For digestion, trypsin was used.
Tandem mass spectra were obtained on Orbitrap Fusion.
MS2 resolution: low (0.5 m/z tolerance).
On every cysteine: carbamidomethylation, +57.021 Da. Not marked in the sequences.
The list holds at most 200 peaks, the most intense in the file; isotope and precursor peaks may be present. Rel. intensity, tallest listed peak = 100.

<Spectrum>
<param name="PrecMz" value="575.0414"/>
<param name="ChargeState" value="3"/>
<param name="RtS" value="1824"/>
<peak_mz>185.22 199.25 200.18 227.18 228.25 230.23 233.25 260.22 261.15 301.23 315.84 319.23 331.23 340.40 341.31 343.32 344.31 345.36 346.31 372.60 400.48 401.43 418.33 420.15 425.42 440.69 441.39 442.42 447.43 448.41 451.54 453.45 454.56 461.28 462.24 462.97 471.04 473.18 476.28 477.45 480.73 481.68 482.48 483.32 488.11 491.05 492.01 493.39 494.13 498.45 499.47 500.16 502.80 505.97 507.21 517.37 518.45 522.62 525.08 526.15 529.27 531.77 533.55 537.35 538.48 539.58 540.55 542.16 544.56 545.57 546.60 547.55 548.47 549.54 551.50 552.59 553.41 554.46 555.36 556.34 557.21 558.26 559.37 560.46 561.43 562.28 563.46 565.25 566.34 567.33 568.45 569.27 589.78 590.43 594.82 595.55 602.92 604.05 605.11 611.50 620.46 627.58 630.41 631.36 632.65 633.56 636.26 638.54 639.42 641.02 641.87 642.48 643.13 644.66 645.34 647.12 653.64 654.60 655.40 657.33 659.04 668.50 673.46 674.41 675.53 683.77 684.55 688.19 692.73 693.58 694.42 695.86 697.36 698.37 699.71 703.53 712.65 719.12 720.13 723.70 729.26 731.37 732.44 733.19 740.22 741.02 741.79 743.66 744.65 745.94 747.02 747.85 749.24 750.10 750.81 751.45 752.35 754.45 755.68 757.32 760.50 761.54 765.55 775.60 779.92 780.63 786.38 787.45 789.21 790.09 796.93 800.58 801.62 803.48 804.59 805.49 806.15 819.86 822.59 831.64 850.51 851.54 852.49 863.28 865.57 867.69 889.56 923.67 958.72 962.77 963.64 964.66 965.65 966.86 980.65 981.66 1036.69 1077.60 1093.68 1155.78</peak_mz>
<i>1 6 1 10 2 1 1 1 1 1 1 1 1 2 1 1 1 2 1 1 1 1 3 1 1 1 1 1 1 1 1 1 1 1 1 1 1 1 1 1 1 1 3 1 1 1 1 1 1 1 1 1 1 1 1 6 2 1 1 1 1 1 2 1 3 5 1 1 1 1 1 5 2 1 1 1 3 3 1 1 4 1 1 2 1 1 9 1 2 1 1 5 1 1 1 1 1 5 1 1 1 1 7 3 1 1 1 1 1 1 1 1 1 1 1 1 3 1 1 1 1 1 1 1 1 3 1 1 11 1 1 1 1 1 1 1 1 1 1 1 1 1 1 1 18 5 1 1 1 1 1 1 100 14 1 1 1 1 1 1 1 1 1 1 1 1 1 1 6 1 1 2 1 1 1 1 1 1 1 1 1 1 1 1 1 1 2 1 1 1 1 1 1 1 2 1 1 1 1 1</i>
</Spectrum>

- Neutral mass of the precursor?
  Mass (neutral) 1722.102 Da, computed as (m/z − 1.00728) × 3.

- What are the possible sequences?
  1. LILTKPVGTGIIVSAIK	confident, 99%

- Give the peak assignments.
  a2 at 199.25, b2 at 227.18, y4 at 418.33, y5 at 517.37, y5 iso1 at 518.45, b11-H2O^2 at 538.48, b11^2 at 547.55, b12^2 at 604.05, y6 at 630.41, y6 iso1 at 631.36, b13^2 at 653.64, y14^2 at 692.73, y15-H2O^2 at 740.22, y15^2 at 749.24, b16^2 at 789.21

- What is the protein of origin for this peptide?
  Selenide, water dikinase (selD, A0ABT5UQ96), residues 173 to 189.

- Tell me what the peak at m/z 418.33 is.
  At m/z 418.33: y4, corresponding to the last 4 residues (SAIK), charge 1+.

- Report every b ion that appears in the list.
  b2, b11, b12, b13 and b16.